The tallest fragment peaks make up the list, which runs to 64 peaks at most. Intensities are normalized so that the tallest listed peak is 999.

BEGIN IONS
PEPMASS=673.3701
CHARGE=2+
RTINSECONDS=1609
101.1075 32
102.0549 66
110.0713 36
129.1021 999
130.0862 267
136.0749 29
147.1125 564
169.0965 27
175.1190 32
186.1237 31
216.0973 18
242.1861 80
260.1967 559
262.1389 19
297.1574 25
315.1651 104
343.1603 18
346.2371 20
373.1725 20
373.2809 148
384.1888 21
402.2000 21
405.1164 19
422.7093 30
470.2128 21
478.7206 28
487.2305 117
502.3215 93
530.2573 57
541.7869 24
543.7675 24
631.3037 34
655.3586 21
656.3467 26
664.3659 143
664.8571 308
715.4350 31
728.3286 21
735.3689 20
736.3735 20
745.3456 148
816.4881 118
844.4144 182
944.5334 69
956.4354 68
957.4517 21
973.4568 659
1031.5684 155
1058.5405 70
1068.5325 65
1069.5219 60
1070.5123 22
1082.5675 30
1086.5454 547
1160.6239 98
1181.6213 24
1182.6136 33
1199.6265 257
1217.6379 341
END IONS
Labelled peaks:
- y1, 147.1125
- y2, 260.1967
- y3, 373.2809
- y4, 502.3215
- y6, 715.4350
- y7, 816.4881
- y8, 944.5334
- y9, 1031.5684
- y10, 1160.6239
- y11, 1217.6379
- b2, 186.1237
- b3, 315.1651
- b4, 402.2000
- b5, 530.2573
- b6, 631.3037
- b7, 745.3456
- b7++, 373.1725
- b8, 844.4144
- b8++, 422.7093
- b9, 973.4568
- b9++, 487.2305
- b10, 1086.5454
- b10++, 543.7675
- b11, 1199.6265
- y1-H2O, 129.1021
- y1-NH3, 130.0862
- y2-H2O, 242.1861
- b2-NH3, 169.0965
- b3-H2O, 297.1574
- b4-H2O, 384.1888
- b7-NH3, 728.3286
- b9-NH3, 956.4354
- b9-NH3++, 478.7206
- b10-H2O, 1068.5325
- b10-NH3, 1069.5219
- b11-H2O, 1181.6213
- b11-NH3, 1182.6136
- a1, 101.1075
- a10, 1058.5405
- p-H2O++, 664.3659
- p-NH3++, 664.8571
- internal SQ, 216.0973
- internal NVE, 343.1603
- Imm-E, 102.0549
Best match: KGESQTNVEILK
Certainty: 99%
Modified residues: none
Error: +0.6 ppm
Taxon: Nasonia vitripennis
Precursor neutral mass: 1344.726 Da
Order not fixed by the main ion series: none

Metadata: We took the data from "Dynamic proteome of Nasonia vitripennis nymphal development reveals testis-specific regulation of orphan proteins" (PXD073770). The sample analysed here came from Nasonia vitripennis. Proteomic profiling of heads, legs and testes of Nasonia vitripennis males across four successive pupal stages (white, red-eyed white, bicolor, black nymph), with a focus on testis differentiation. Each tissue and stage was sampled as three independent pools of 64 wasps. Proteins were subjected to digestion with trypsin. For these measurements the instrument was Q Exactive HF.